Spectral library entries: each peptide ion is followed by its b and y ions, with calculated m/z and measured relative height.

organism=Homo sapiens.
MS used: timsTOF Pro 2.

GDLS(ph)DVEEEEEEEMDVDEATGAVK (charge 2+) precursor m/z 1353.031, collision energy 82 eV
246.181 215 y2
286.140 258 b3
317.218 248 y3
374.240 580 y4
453.138 161 b4
475.287 892 y5
546.325 483 y6
568.165 235 b5
667.233 221 b6
675.367 198 y7
790.394 999 y8
796.276 121 b7
889.463 268 y9
925.319 117 b8
1004.490 282 y10
1054.361 154 b9
1135.530 148 y11
1183.404 80 b10
1264.573 117 y12
1312.446 158 b11
1393.615 215 y13
1522.658 211 y14
1570.532 181 b13
1651.700 131 y15
1701.572 121 b14
1780.743 90 y16
1816.599 208 b15
1909.786 40 y17
1915.667 117 b16

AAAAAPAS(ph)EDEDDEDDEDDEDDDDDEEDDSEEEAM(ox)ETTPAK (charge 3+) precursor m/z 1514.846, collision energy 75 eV
214.119 862 b3
218.150 774 y2
285.156 568 b4
315.203 891 y3
356.193 637 b5
416.250 999 y4
517.298 803 y5
524.283 470 b7
646.341 372 y6
793.376 617 y7
864.413 558 y8
971.373 568 y17 2+
993.456 392 y9
1064.393 588 b11
1122.498 450 y10
1179.420 500 b12
1251.541 598 y11
1380.975 460 y24 2+
1423.490 411 b14
1560.523 313 y27 2+
1568.627 264 y14
1625.045 558 y28 2+
1782.586 500 b17

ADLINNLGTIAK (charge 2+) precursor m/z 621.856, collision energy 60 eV
187.071 397 b2
218.150 927 y2
300.155 894 b3
331.234 363 y3
413.239 425 b4
432.282 535 y4
489.303 593 y5
527.282 163 b5
602.387 617 y6
716.430 473 y7
754.409 306 b7
830.473 999 y8
943.557 841 y9
1056.641 244 y10
1171.668 96 y11

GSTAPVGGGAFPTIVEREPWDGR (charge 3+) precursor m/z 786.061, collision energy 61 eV
232.140 598 y2
246.108 147 b3
317.146 56 b4
347.167 77 y3
414.198 93 b5
458.225 92 y7 2+
513.267 64 b6
533.247 73 y4
570.288 64 b7
572.281 125 y9 2+
627.310 80 b8
628.823 81 y10 2+
630.299 570 y5
679.347 88 y11 2+
684.331 113 b9
727.873 144 y12 2+
755.368 56 b10
759.342 158 y6
799.420 62 b17 2+
801.407 70 y13 2+
836.926 108 y14 2+
865.436 235 y15 2+
893.947 254 y16 2+
915.443 82 y7
922.458 821 y17 2+
971.992 399 y18 2+
999.489 78 b12
1005.508 65 b20 2+
1020.518 999 y19 2+
1056.037 86 y20 2+
1091.532 106 b22 2+
1100.537 46 b13
1143.554 12 y9
1357.686 28 y11
1441.732 33 b16
1454.739 54 y12
1597.833 56 b17

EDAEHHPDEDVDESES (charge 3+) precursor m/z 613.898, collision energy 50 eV
466.181 940 b8 2+
582.215 694 b5
588.215 999 b10 2+
637.750 658 b11 2+
695.263 670 b12 2+
719.274 599 b6
931.354 646 b8
1060.397 306 b9
1175.424 129 b10
1274.492 353 b11
1389.519 247 b12
1518.562 106 b13

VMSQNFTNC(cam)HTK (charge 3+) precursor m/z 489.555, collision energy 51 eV
193.113 237 y3 2+
231.116 615 b2
248.160 366 y2
273.129 178 y4 2+
318.148 252 b3
330.150 206 y5 2+
385.219 999 y3
446.207 163 b4
454.208 145 y7 2+
511.230 163 y8 2+
545.250 578 y4
560.250 123 b5
659.293 437 y5
684.295 151 y11 2+
707.318 387 b6
760.341 590 y6
907.409 175 y7
1021.452 332 y8
1082.439 197 b9
1149.511 123 y9
1236.543 249 y10

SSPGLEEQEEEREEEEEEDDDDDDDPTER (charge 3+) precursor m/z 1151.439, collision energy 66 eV
304.162 149 y2
329.146 252 b4
405.209 126 y3
442.230 206 b5
502.262 999 y4
571.272 186 b6
617.289 372 y5
686.305 163 b12 2+
700.315 74 b7
732.316 172 y6
750.826 160 b13 2+
828.373 31 b8
847.343 335 y7
847.793 177 y14 2+
879.869 192 b15 2+
912.314 160 y15 2+
944.390 140 b16 2+
957.416 26 b9
962.370 80 y8
1008.911 240 b17 2+
1041.357 206 y17 2+
1073.433 226 b18 2+
1077.397 192 y9
1119.407 183 y18 2+
1183.929 157 y19 2+
1188.459 175 b20 2+
1192.424 132 y10
1215.501 255 b11
1245.973 206 b21 2+
1248.450 43 y20 2+
1307.451 183 y11
1312.971 106 y21 2+
1361.000 132 b23 2+
1377.000 92 y22 2+
1418.513 86 b24 2+
1436.493 137 y12
1441.522 329 y23 2+
1476.027 226 b25 2+
1506.043 137 y24 2+
1562.585 92 y25 2+
1565.536 200 y13
1591.096 155 y26 2+
1629.688 123 b14
1639.598 149 b28 2+
1639.622 160 y27 2+
1694.578 186 y14

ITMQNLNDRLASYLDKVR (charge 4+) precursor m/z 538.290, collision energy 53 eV
175.119 276 y1
274.187 291 y2
402.282 999 y3
517.309 522 y4
610.859 266 y10 2+
630.393 271 y5
668.373 351 y11 2+
725.394 216 y12 2+
781.936 176 y13 2+
793.457 120 y6
838.958 196 y14 2+
880.489 236 y7
902.987 417 y15 2+
951.526 286 y8
968.507 125 y16 2+
1064.610 141 y9
1086.536 141 b9

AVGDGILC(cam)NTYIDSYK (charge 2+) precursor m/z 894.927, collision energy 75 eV
228.134 96 b3
310.176 156 y2
343.161 604 b4
397.208 179 y3
400.183 140 b5
512.235 999 y4
513.267 101 b6
625.319 314 y5
626.351 104 b7
788.383 361 y6
889.430 153 y7
1001.472 117 b10
1003.473 270 y8
1163.504 589 y9
1164.535 231 b11
1276.588 467 y10
1277.620 143 b12
1389.672 26 y11
1392.646 23 b13
1446.693 23 y12
1479.678 23 b14
1561.720 60 y13
1618.742 228 y14

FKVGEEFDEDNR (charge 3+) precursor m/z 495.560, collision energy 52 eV
175.119 602 y1
276.171 345 b2
289.162 999 y2
404.189 632 y3
533.231 566 y4
648.258 433 y5
690.346 448 b6
795.327 323 y6